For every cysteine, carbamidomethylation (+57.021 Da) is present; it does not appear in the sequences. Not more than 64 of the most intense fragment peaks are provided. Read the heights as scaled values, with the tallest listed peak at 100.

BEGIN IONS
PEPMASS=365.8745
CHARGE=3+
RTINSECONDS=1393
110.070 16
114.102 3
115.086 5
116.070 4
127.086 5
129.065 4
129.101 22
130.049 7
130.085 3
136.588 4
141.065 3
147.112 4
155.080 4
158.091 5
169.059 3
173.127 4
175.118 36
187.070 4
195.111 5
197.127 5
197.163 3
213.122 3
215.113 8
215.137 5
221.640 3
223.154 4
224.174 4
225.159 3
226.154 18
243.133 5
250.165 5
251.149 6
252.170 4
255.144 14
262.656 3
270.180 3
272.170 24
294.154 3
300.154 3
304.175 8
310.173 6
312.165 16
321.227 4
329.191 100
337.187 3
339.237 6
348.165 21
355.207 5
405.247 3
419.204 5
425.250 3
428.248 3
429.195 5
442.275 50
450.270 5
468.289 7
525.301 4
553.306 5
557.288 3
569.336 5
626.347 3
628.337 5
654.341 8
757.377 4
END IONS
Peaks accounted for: 127.086 [internal GP-CO]; 136.588 [y(2)(2+)]; 155.080 [internal GP]; 158.091 [y(1)-NH3]; 169.059 [internal EG-H2O]; 175.118 [y(1)]; 187.070 [internal EG]; 215.137 [internal LE-CO]; 221.640 [y(4)(2+)]; 226.154 [b(2)]; 243.133 [internal LE]; 255.144 [y(2)-NH3]; 272.170 [y(2)]; 300.154 [internal LEG]; 312.165 [y(3)-NH3]; 321.227 [b(3)-H2O]; 329.191 [y(3)]; 339.237 [b(3)]; 425.250 [y(4)-NH3]; 428.248 [internal KLEG]; 429.195 [internal LEGE]; 442.275 [y(4)]; 450.270 [b(4)-H2O]; 525.301 [b(5)]; 553.306 [y(5)-H2O]; 626.347 [a(6)]; 628.337 [y(6)]; 654.341 [b(6)]; 757.377 [y(7)]
Putative peptide: PKLEGELGPR
Chance of being right: 99%
PTMs: none | Molecular formula: C48H82N14O15 | Calculated mass: 1094.6084 Da | Error: -6.1 ppm | Intensity explained: 64% | Cleavages seen: 8 of 9 | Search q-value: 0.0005 | Protein match: 8-amino-7-oxononanoate synthase (Fjoh_2419, A5FH75) | Position in protein: 30-39 | Protein's organism: Flavobacterium johnsoniae | Stretches of unproven order: P1-K2

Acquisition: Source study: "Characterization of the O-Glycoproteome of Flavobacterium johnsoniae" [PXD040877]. Source organism: Flavobacterium johnsoniae UW101. Sample details: strain: UW101; material: soluble fraction; extract: SDS-PAGE gel bands, trypsin digest. The protease used was trypsin. Recorded on Orbitrap Fusion Lumos.